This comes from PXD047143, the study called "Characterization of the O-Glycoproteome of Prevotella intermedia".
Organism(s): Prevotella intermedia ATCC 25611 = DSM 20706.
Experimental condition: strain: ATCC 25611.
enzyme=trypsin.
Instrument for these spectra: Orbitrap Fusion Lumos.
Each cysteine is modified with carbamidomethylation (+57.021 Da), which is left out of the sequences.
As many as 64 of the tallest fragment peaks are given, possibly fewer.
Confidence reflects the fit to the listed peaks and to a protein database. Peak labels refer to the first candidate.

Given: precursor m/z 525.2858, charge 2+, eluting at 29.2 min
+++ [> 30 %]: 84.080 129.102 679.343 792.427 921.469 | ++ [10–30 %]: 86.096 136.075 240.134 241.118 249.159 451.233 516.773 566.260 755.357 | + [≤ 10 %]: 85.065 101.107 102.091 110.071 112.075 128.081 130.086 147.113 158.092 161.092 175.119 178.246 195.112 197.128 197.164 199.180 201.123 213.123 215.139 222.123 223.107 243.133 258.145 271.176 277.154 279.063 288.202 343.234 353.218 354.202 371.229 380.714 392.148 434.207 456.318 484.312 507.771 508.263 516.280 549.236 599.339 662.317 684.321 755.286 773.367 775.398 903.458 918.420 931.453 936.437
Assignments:
175.119  y1+ +R
288.202  y2+ +L
451.233  y3+ +M[Dioxidation]
566.260  y4+ +D
679.343  y5+ +I
792.427  y6+ +I
921.469  y7+ +E
258.145  b2+ +KE
371.229  b3+ +I
484.312  b4+ +I
599.339  b5+ +D
158.092  y1-NH3+
271.176  y2-NH3+
434.207  y3-NH3+
549.236  y4-NH3+
662.317  y5-NH3+
775.398  y6-NH3+
903.458  y7-H2O+
240.134  b2-H2O+
241.118  b2-NH3+
353.218  b3-H2O+
354.202  b3-NH3+
101.107  a1+
343.234  a3+
456.318  a4+
516.280  precursor-H2O++
516.773  precursor-NH3++
215.139  EI-CO internal
243.133  EI internal
279.063  DM[Dioxidation] internal
392.148  IDM[Dioxidation] internal
84.080  immonium K-NH3
86.096  immonium L/I
Leading candidate: KEIIDM[Dioxidation]LR
Match confidence: 90%
Modifications: dioxidation on M6
Monoisotopic mass: 1048.5587 Da
Mass error: -1.6 ppm
Share of listed intensity explained: 73%
Bonds covered: 7 of 7
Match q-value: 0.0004
Protein: 2-amino-3-ketobutyrate coenzyme A ligase (kbl, A0A2G9II59)
Position in protein: 255-262
Precursor neutral mass: 1048.557 Da
Stretches of unproven order: none